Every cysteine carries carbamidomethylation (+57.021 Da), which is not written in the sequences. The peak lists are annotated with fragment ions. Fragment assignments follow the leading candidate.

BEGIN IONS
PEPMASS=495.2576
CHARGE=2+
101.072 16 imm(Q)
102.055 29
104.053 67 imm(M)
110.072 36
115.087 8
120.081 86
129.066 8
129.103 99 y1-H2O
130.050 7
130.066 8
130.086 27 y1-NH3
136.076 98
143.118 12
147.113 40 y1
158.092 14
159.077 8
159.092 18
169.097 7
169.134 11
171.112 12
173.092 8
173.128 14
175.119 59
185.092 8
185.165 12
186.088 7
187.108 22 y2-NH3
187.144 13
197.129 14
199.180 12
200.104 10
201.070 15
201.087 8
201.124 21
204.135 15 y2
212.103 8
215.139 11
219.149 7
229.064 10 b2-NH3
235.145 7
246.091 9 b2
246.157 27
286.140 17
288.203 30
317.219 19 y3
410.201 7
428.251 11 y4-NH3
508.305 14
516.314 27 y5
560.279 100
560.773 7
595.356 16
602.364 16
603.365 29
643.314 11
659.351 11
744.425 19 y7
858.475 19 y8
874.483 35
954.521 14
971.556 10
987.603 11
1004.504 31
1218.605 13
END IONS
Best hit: MNS(+27.99)LAQLGK
P(correct): 0.90
Modifications: formylation on S3 | Chemical formula: C41H72N12O14S | Calculated mass: 988.5012 Da | Protein match: Fructose-bisphosphate aldolase, glycosomal (ALD, P07752) | Taxon: Trypanosoma brucei | Observed mass: 988.501 Da | Residues whose order the peaks leave open: S3-L4, A5-Q6

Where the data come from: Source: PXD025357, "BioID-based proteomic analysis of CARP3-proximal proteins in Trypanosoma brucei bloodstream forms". The sample originates from Trypanosoma brucei. The study asks which proteins lie close to the flagellar tip protein CARP3, which is needed for social motility and tsetse fly salivary gland colonization in Trypanosoma brucei. The peptides come from proteins digested with trypsin. Which instrument? Q Exactive. Where isotope peaks gave a fragment's charge, it was converted to its singly charged m/z.